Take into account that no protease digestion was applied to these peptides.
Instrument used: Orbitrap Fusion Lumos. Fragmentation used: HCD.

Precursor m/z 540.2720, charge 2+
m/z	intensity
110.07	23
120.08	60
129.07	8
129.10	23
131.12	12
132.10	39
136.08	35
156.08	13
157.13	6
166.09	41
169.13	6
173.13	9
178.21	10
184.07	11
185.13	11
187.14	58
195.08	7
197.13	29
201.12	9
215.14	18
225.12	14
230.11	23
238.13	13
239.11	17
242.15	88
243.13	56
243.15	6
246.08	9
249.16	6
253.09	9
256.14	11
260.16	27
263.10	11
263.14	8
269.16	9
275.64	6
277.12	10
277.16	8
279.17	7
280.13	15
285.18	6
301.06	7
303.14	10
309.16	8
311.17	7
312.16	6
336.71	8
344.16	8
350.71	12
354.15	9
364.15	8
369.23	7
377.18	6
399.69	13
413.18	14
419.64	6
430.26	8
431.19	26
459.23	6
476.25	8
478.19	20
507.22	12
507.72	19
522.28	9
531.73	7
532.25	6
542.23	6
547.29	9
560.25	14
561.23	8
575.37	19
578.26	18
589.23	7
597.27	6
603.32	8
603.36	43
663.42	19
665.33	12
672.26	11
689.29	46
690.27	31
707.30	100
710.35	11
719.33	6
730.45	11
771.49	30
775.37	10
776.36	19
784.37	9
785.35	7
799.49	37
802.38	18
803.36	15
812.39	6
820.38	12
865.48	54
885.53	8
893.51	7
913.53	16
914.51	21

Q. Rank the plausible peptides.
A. TQNSFELQI
Chance of being right: 0.95

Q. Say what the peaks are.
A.
- 120.08: Imm-F
- 132.10: y1
- 230.11: b2
- 242.15: y2-H2O
- 243.13: y2-NH3
- 260.16: y2
- 344.16: b3
- 364.15: SFE internal
- 413.18: b4-H2O
- 431.19: b4
- 478.19: NSFE internal
- 560.25: b5-H2O
- 561.23: b5-NH3
- 578.26: b5
- 689.29: b6-H2O
- 690.27: b6-NH3
- 707.30: b6
- 802.38: b7-H2O
- 803.36: b7-NH3
- 820.38: b7

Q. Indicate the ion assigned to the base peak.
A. The annotation at m/z 707.30 is b6, which stands for the first 6 residues (TQNSFE), charge 1+.

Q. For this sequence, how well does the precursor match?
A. The deviation from the calculated m/z of 540.2720 is 0.0 ppm.

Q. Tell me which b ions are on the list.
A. b2, b3, b4, b5, b6 and b7.

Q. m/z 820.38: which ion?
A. Peak at m/z 820.38, assigned b7: the first 7 residues (TQNSFEL), charge 1+.